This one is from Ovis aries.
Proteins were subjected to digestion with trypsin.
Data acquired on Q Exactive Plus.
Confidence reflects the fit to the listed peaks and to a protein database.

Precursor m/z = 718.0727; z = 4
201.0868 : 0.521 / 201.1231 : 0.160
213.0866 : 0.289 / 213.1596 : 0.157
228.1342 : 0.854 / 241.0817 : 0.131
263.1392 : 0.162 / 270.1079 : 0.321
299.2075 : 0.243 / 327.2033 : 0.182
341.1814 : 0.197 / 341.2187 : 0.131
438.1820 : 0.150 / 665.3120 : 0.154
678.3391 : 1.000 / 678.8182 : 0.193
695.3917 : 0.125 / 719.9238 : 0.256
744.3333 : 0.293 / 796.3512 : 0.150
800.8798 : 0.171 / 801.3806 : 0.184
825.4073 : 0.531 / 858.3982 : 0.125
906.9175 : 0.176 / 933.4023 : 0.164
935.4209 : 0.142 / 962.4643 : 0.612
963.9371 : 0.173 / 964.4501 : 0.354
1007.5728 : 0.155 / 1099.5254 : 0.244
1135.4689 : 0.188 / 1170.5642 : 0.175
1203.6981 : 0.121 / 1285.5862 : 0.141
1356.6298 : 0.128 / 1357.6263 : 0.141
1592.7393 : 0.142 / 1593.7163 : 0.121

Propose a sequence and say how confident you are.
#1 AEVGEEEQAGGPDLMADAHHFPMAGFR - 0.99

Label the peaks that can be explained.
- b2, 201.0868
- int PD, 213.0866
- int GPD, 270.1079
- y6, 678.3391
- y12(2+), 678.8182
- y13(2+), 744.3333
- y14(2+), 800.8798
- y14(2+) 13C, 801.3806
- y7, 825.4073
- y15(2+), 858.3982
- y16(2+), 906.9175
- y26(3+), 933.4023
- y17(2+), 935.4209
- y8, 962.4643
- y18(2+), 963.9371
- y9, 1099.5254
- y10, 1170.5642
- y11, 1285.5862
- y12, 1356.6298
- y12 13C, 1357.6263

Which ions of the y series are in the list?
y6, y7, y8, y9, y10, y11, y12, y13, y14, y15, y16, y17, y18 and y26.

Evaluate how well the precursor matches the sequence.
The error is +0.7 ppm, given a calculated m/z of 718.0722.

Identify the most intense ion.
Ion y6 is the peak at m/z 678.3391: the last 6 residues (PMAGFR), charge 1+.